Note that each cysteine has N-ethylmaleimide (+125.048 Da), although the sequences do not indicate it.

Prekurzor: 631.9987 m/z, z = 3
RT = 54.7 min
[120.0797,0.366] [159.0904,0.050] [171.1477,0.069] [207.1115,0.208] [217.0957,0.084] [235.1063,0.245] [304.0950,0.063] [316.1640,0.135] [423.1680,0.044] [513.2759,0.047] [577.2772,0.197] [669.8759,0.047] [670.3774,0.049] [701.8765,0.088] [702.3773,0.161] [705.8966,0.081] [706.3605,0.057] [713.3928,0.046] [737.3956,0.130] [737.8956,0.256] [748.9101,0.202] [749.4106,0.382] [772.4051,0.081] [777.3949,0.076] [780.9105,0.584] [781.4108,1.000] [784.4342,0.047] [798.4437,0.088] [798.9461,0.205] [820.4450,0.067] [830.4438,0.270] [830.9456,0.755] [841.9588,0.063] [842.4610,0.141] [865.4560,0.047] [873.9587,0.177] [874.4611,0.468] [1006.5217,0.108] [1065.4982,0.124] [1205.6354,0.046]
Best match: FSVSATRPSLASIGM[Oxidation]PTR (good)
Elemental formula: C81H136N24O26S | Matched intensity: 58% | Neutral mass: 1892.974 Da | Order not shown by the fragments: T6-A11, S12-I13, G14-R18
Peaks accounted for: imm. F = 120.0797, a2+ = 207.1115, b2-H2O+ = 217.0957, b2+ = 235.1063, b3-H2O+ = 316.1640, y5-CH4SO+ = 513.2759, y5+ = 577.2772, y13-CH4SO++ = 669.8759, y13-CH4SO++ 13C = 670.3774, y13++ = 701.8765, y7-CH4SO+ = 713.3928, y14++ = 737.3956, y15-CH4SO++ = 748.9101, y15-NH3++ = 772.4051, y7+ = 777.3949, y15++ = 780.9105, y15++ 13C = 781.4108, y8-CH4SO+ = 784.4342, y16-CH4SO++ = 798.4437, y16++ = 830.4438, y17-CH4SO++ = 841.9588, y17-NH3++ = 865.4560, y17++ = 873.9587

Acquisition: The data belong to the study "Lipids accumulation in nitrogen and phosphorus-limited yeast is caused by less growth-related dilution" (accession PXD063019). Species in the dataset: Yarrowia lipolytica and Rhodotorula toruloides. Conditions of this sample: strain: IFO0880; material: cells; method: label-free data-dependent acquisition, Orbitrap Fusion Lumos. Enzyme: trypsin. The method of fragmentation was HCD.